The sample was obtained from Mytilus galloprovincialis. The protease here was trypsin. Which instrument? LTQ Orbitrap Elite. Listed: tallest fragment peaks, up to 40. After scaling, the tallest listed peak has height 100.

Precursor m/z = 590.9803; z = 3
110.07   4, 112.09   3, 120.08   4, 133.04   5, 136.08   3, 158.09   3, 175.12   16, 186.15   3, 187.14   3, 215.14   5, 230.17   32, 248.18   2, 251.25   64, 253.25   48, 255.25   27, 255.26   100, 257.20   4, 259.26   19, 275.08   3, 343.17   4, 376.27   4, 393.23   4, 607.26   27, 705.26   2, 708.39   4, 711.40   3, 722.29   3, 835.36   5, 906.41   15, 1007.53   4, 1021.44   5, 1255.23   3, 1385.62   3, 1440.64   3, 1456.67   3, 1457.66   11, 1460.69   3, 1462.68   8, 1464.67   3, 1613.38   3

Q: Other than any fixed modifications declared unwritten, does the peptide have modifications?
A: Yep: a TMT 6/10/11-plex tag on the N-terminus, a TMT 6/10/11-plex tag on K2 and carbamidomethylation on C8.

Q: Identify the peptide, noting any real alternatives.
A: {"[+229.1629]-YK[+229.1629]DALDSC[+57.0215]NAR": "confident"}

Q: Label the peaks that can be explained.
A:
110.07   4 unknown, 112.09   3 immonium R-NH3, 120.08   4 unknown, 133.04   5 immonium C(cam), 136.08   3 immonium Y, 158.09   3 y1-NH3, 175.12   16 y1, 186.15   3 unknown, 187.14   3 unknown, 215.14   5 unknown, 230.17   32 whole tag, 248.18   2 unknown, 251.25   64 unknown, 253.25   48 unknown, 255.25   27 unknown, 255.26   100 unknown, 257.20   4 unknown, 259.26   19 unknown, 275.08   3 unknown, 343.17   4 y3-NH3, 376.27   4 unknown, 393.23   4 b1, 607.26   27 y5, 705.26   2 y6-NH3, 708.39   4 unknown, 711.40   3 unknown, 722.29   3 y6, 835.36   5 unknown, 906.41   15 y8, 1007.53   4 unknown, 1021.44   5 y9, 1255.23   3 unknown, 1385.62   3 unknown, 1440.64   3 unknown, 1456.67   3 unknown, 1457.66   11 unknown, 1460.69   3 unknown, 1462.68   8 unknown, 1464.67   3 unknown, 1613.38   3 unknown

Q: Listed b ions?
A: b1.

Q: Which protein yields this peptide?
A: Cytochrome b-c1 complex subunit 6 (MGAL_10B044473, A0A8B6F031), residues 49 to 59.

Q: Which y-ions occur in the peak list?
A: y1, y5, y6, y8 and y9.